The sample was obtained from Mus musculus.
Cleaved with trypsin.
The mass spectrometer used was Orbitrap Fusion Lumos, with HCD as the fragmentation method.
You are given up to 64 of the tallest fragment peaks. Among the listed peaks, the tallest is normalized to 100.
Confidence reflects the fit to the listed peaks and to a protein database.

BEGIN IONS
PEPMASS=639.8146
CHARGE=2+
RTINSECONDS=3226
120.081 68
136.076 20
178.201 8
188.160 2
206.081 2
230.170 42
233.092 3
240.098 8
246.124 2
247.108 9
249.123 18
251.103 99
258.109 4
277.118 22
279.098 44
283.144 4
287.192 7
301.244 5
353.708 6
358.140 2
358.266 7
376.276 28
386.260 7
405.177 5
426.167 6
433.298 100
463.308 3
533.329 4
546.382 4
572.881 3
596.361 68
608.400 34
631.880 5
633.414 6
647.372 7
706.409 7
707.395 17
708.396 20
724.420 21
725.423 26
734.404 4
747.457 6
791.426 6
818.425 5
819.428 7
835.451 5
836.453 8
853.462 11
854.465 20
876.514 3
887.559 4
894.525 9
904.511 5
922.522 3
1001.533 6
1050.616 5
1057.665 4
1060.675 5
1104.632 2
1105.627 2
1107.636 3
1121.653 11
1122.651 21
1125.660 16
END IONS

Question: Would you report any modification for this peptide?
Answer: Reportable modification: yes; a TMT 6/10/11-plex tag on K8.

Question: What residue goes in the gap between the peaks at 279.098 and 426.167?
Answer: A residue mass of 147.068, that of phenylalanine (F), matches the observed gap of 147.069.

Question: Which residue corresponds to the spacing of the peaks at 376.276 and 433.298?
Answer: Delta = 57.022; match: glycine (G) (residue mass 57.021).

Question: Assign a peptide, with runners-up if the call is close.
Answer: DYFEQYGK[TMT6plex]
P(correct): 0.99
Alternative assignments: n/a

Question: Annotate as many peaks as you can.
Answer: F immonium 120.081, Y immonium 136.076, tag ion 230.170, EQ-H2O internal 240.098, FE-CO internal 249.123, a2 251.103, EQ internal 258.109, FE internal 277.118, b2 279.098, y1-H2O 358.266, y1 376.276, FEQ internal 405.177, b3 426.167, y2 433.298, y3 596.361, y4-H2O 706.409, y4-NH3 707.395, y4 724.420, y5-H2O 835.451, y5 853.462

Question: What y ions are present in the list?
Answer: y1, y2, y3, y4 and y5.

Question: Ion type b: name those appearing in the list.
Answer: b2 and b3.